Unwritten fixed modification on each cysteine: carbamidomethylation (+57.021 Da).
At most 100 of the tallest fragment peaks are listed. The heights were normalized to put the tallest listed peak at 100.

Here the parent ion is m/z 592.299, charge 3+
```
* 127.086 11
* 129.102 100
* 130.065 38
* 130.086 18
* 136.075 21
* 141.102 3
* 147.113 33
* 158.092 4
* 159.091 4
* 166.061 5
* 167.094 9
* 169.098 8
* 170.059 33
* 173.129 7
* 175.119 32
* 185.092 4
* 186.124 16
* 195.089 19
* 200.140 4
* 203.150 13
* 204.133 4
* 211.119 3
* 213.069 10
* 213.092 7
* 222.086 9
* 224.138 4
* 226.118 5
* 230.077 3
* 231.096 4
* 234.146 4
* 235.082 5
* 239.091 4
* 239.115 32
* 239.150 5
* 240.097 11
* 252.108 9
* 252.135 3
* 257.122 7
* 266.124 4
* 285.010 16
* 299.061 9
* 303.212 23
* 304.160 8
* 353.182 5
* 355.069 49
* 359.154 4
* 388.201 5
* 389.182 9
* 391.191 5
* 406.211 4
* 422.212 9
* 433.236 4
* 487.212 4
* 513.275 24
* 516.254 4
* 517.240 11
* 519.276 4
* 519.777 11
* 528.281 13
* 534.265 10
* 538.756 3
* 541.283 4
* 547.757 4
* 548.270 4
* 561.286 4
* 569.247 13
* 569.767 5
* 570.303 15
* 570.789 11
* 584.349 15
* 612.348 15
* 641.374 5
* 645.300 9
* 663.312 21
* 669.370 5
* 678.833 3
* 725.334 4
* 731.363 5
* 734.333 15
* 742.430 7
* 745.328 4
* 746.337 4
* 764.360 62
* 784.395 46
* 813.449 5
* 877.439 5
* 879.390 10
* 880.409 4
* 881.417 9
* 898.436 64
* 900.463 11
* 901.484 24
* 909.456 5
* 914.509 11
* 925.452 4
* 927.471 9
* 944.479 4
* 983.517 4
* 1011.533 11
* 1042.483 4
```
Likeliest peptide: VREQVGDNITEQQMK (high, 99%)
Mods: none
Formula: C72H123N23O27S
Calculated mass: 1773.8679 Da
Backbone bonds with an ion: 10 of 14
Marked peaks: 129.102 y1-H2O; 130.086 y1-NH3; 147.113 y1; 239.150 b2-NH3; 359.154 int. TEQ; 388.201 y3-H2O; 389.182 y3-NH3; 406.211 y3; 487.212 int. TEQQ; 513.275 b4; 517.240 y4-NH3; 534.265 y4; 548.270 b10-NH3^2; 584.349 a5; 612.348 b5; 641.374 a6; 645.300 y5-H2O; 663.312 y5; 669.370 b6; 746.337 y6-H2O; 764.360 y6; 784.395 b7; 877.439 y7; 881.417 b8-NH3; 898.436 b8; 1011.533 b9

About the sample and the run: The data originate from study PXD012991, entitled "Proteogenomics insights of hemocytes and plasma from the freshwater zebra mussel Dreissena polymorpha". Species of origin: Dreissena polymorpha. The proteins had been digested by trypsin. MS used: Q Exactive.